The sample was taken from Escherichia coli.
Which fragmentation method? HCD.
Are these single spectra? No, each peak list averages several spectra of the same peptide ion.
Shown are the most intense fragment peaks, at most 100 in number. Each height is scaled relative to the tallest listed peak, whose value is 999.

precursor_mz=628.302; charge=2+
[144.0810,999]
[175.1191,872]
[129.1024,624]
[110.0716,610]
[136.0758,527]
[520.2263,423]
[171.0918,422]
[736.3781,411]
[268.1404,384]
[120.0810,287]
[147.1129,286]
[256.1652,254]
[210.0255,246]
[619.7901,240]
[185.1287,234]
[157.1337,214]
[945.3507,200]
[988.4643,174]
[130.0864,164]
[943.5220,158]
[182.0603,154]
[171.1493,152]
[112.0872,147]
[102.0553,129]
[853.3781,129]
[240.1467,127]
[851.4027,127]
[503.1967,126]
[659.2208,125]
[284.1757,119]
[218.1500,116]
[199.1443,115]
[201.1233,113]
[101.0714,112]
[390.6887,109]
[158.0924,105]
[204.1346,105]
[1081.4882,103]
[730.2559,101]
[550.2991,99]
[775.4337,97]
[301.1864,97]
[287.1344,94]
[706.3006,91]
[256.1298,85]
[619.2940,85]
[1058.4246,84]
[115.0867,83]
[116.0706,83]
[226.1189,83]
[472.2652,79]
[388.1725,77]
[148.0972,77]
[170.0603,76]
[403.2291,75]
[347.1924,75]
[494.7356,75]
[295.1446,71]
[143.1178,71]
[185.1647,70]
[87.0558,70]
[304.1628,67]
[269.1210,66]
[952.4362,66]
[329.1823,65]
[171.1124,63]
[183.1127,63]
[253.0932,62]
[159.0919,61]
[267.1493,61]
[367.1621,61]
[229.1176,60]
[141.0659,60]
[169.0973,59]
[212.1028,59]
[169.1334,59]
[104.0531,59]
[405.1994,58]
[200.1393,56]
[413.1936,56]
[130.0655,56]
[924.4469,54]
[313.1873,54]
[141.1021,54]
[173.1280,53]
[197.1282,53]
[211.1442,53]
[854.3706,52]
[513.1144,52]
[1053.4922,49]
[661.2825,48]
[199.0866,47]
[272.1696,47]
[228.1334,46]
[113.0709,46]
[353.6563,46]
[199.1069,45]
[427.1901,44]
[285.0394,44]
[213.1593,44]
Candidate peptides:
- Q(pyro)RHDWFVER [0.99]
Formula: C57H78N18O15; Matched intensity: 39%; Backbone bonds with an ion: 7 of 8; From protein: Succinylornithine transaminase (astC, P77581); Residues: 310-318; Stretches of unproven order: Q1-R2
Interpreted peaks: 102.0553 Imm-E | 110.0716 Imm-H | 112.0872 Imm-R-NH3 | 120.0810 Imm-F | 158.0924 y1-NH3 | 159.0919 Imm-W | 175.1191 y1 | 240.1467 a2 | 268.1404 b2 | 287.1344 y2-NH3 | 304.1628 y2 | 353.6563 b5++ | 388.1725 b3-NH3 | 403.2291 y3 | 405.1994 b3 | 427.1901 b6++ | 494.7356 y7++ | 503.1967 b4-NH3 | 520.2263 b4 | 550.2991 y4 | 619.2940 precursor-H2O++ | 619.7901 precursor-NH3++ | 706.3006 b5 | 736.3781 y5 | 851.4027 y6 | 853.3781 b6 | 854.3706 b6 isotope | 924.4469 a7 | 952.4362 b7 | 988.4643 y7 | 1053.4922 a8 | 1081.4882 b8